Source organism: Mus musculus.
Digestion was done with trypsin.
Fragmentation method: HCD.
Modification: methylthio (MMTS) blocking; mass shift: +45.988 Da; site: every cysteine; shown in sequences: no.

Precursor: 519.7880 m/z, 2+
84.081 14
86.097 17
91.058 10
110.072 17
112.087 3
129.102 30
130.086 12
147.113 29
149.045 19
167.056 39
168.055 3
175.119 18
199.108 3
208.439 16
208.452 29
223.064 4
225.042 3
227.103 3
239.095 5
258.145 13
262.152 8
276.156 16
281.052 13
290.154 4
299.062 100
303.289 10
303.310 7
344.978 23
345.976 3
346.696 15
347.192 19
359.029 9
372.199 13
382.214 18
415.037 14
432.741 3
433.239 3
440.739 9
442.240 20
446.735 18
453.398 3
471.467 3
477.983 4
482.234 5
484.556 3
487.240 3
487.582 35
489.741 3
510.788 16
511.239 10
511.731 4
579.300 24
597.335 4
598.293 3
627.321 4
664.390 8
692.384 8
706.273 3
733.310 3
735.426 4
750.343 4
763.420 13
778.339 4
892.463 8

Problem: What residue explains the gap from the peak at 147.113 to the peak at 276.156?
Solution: It works out to 129.043, which fits glutamate (E) (residue mass 129.043).

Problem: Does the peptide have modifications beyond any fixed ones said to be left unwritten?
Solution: No, none to report.

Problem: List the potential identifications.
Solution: RLGDHIAEK
Assignment confidence: 98%
Other candidates: -

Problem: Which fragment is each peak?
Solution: [(147.113, "y1"), (276.156, "y2"), (347.192, "y3"), (597.335, "y5"), (442.240, "b4"), (579.300, "b5"), (290.154, "b5^2+"), (692.384, "b6"), (346.696, "b6^2+"), (763.420, "b7"), (382.214, "b7^2+"), (892.463, "b8"), (446.735, "b8^2+"), (129.102, "y1-18"), (130.086, "y1-17"), (258.145, "y2-18"), (664.390, "a6"), (735.426, "a7"), (510.788, "prec-18^2+"), (84.081, "Imm-K-17"), (86.097, "Imm-L/I"), (110.072, "Imm-H"), (112.087, "Imm-R-17")]

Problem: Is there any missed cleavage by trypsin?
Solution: Yes; the enzyme missed 1, after R1.

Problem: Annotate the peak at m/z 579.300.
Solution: m/z 579.300 = b5; the first 5 residues (RLGDH), charge 1+.